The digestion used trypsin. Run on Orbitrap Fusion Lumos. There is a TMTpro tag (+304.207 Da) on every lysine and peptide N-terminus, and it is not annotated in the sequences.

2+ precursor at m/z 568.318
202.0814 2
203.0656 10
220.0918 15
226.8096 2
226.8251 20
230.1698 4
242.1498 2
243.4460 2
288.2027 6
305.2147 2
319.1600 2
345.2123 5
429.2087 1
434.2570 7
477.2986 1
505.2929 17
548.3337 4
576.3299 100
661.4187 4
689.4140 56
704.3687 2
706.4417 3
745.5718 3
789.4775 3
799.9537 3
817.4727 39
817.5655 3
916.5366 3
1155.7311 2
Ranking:
1) EAAIQVSN, very strong, 99%
PTMs: only the fixed ones | Intensity explained: 83% | Peptide ends: one end was not made by the enzyme | Order taken from the database: S7-N8
Peak assignments: 202.0814: y2-H2O, 203.0656: y2-NH3, 220.0918: y2, 242.1498: int(IQ), 305.2147: whole tag, 319.1600: y3, 429.2087: y4-H2O, 434.2570: b1, 477.2986: a2, 505.2929: b2, 548.3337: a3, 576.3299: b3, 661.4187: a4, 689.4140: b4, 789.4775: a5, 817.4727: b5, 916.5366: b6